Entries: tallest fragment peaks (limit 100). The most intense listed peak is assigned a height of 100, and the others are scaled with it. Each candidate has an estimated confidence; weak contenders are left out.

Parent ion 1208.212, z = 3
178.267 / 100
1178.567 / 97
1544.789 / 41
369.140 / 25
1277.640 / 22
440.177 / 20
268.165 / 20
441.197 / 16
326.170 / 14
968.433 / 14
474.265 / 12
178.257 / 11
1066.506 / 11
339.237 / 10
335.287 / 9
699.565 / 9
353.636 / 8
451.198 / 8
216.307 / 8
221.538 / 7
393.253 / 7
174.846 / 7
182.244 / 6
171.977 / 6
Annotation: 474.265 y4; 441.197 y7++; 968.433 y8; 1178.567 y10; 1277.640 y11; 1544.789 y14; 369.140 b3; 440.177 b4; 268.165 internal APV; 326.170 internal PVE
ID: (pyro)-QEQAPVEDAGPAGANEDDSDVPAVVPLSEYDAVER, low, 60%
Measured neutral mass: 3621.614 Da

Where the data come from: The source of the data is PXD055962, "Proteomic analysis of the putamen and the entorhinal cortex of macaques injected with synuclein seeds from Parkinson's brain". Conditions of this sample: organism: Papio (baboon). The peptides result from digestion with trypsin. Acquisition: HCD on Orbitrap Fusion Lumos.